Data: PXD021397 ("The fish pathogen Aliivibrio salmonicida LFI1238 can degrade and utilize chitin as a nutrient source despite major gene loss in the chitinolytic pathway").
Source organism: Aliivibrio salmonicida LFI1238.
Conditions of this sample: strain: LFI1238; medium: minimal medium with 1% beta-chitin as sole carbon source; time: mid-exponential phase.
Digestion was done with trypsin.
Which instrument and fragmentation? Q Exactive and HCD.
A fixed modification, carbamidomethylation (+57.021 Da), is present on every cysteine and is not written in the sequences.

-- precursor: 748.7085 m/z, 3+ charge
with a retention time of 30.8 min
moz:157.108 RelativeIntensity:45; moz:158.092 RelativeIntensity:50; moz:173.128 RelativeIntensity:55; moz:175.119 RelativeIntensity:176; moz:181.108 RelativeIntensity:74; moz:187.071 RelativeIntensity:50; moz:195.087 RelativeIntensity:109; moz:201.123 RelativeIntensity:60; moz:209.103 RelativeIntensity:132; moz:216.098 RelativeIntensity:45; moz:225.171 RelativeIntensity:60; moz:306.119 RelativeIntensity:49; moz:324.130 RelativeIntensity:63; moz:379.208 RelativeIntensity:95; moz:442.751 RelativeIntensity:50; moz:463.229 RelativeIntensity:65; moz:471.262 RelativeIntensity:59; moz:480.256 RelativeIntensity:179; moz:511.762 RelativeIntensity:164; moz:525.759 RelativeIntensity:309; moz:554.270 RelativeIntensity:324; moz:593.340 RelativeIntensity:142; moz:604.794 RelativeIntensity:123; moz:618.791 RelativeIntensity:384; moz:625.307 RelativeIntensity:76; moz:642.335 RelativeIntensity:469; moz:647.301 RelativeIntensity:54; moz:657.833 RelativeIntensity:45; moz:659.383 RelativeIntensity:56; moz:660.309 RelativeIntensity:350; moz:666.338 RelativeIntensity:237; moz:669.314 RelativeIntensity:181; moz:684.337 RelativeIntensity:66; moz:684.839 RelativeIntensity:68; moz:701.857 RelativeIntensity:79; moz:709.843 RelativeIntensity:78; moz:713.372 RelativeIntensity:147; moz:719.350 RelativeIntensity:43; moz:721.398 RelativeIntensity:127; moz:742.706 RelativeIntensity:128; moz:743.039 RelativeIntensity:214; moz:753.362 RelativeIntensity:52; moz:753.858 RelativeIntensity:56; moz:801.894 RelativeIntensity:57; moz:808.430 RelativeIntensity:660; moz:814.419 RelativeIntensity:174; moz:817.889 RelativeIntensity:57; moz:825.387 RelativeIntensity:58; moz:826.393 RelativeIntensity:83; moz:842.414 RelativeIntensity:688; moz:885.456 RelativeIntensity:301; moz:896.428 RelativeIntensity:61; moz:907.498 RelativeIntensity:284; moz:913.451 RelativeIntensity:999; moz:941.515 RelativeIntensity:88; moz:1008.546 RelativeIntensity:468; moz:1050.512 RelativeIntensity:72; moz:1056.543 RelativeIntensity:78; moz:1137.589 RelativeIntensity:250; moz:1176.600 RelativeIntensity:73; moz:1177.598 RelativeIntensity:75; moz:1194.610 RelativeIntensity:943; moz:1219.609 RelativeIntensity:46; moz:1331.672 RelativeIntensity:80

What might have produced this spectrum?
RLWADAEAHGETVSQITGFR
ID confidence: 99%
Alternative assignments: n/a

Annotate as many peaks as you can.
{"b8": 913.451, "y11": 1194.610, "b7": 842.414, "y7": 808.430, "b5": 642.335, "y9": 1008.546, "b11^2": 618.791, "b12-H2O^2": 660.309, "b10^2": 554.270, "b9^2": 525.759, "a8": 885.456, "y8": 907.498, "y10": 1137.589, "y12^2": 666.338, "p-NH3^3": 743.039, "b12^2": 669.314, "y4": 480.256, "y1": 175.119, "a7": 814.419, "b6": 713.372, "y5": 593.340, "internal-AH": 209.103, "p-H2O^3": 742.706, "y6": 721.398, "internal-HG": 195.087, "y3": 379.208, "b15^2": 826.393, "y12": 1331.672, "y13^2": 701.857, "b13-H2O^2": 709.843, "b5-NH3": 625.307, "y11-H2O iso1": 1177.598, "internal-AH-CO": 181.108, "y11-H2O": 1176.600, "b9": 1050.512, "y4-NH3": 463.229, "internal-HGE": 324.130, "b8-NH3": 896.428, "internal-TV": 201.123, "b7-NH3": 825.387, "y15^2": 801.894, "b14-NH3^2": 753.858, "internal-TV-CO": 173.128, "b14-H2O^2": 753.362, "y1-NH3": 158.092, "internal-AD": 187.071, "internal-HGE-H2O": 306.119, "internal-SQ": 216.098, "y1-H2O": 157.108}

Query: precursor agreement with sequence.
Calc. m/z 748.7101, error -2.1 ppm.

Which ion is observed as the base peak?
The ion b8 accounts for m/z 913.451: the first 8 residues (RLWADAEA), charge 1+.